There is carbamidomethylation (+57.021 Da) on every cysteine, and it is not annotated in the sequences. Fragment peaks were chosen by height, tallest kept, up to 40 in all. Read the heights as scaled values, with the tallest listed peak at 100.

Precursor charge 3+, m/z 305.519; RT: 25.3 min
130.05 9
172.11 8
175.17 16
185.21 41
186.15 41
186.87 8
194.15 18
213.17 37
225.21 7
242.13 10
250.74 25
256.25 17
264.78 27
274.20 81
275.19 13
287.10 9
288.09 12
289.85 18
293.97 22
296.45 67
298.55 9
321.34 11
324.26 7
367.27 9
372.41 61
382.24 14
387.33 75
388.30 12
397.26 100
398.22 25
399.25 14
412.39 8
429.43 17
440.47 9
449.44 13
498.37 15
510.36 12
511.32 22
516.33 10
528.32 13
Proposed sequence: GNKVEIVR
Assignment confidence: confident
Mods: none
Formula: C39H71N13O12
Matched intensity: 37%
Backbone bonds with an ion: 6 of 7
Protein's organism: Thermaerobacillus caldiproteolyticus
Residues the ladder does not order: K3-V4
Interpreted peaks: b2 = 172.11, y1 = 175.17, y3^2+ = 194.15, b5^2+ = 264.78, y2 = 274.20, b6^2+ = 321.34, y6^2+ = 372.41, y3 = 387.33, y3 iso1 = 388.30, y7^2+ = 429.43, y4 = 516.33, b5 = 528.32

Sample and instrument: Species of origin: Thermaerobacillus caldiproteolyticus. Sample details: strain: 1A02591; material: culture supernatant (secretome); medium: casein medium (0.3% casein, 0.2% yeast extract, artificial seawater, pH 7.5); time: 12 h growth at 55°C; extract: TCA/acetone precipitated proteins, trypsin digest; genome: JAEILW000000000. The peptides come from proteins digested with trypsin. Fragmentation was carried out by CID, with LTQ Orbitrap Elite as the instrument. Fragment m/z values are accurate only to about 0.5.